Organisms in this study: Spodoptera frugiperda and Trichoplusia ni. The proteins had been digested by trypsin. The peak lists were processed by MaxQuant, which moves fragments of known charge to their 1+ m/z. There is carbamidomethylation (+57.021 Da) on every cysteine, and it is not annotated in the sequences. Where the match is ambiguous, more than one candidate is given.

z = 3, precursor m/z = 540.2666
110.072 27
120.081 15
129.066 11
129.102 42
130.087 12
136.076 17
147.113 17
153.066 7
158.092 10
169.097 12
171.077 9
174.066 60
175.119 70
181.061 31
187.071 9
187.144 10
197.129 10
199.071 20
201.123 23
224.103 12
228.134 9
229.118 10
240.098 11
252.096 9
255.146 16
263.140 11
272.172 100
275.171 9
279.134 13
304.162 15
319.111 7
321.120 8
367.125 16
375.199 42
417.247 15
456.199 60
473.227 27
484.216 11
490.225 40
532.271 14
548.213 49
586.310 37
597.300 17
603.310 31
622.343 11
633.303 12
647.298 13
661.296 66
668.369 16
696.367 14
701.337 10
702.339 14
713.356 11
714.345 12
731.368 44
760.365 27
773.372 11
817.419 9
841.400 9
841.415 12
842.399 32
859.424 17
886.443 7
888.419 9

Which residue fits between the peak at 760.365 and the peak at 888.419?
The spacing of 128.054 matches glutamine (Q), whose residue mass is 128.059.

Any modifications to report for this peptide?
Yes, the peptide carries oxidation on M1.

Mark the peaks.
y1: 175.119
b5: 661.296
b4: 548.213
y6: 731.368
y3: 375.199
y4: 490.225
y7-NH3: 842.399
y5: 603.310
b6: 760.365
b5-CH4SO: 597.300
y7: 859.424
y2: 304.162
b6-CH4SO: 696.367
y7-H2O: 841.415
a5: 633.303
y6-NH3: 714.345
b4-CH4SO: 484.216
y6-H2O: 713.356
y1-NH3: 158.092
b7: 888.419

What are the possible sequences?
{"M[+15.9949]RDELVQQIDAER": "99%"}

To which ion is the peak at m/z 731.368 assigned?
At m/z 731.368 the ion is y6, which denotes the last 6 residues (QIDAER), charge 1+.

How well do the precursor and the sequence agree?
That is an error of -0.1 ppm, since the calculated m/z is 540.2666.

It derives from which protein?
MICAL-like protein 1 isoform X1 (LOC126912177, A0A9R0E4B6, Spodoptera frugiperda), residues 806 to 818; it is shared, with other genes numbering 2.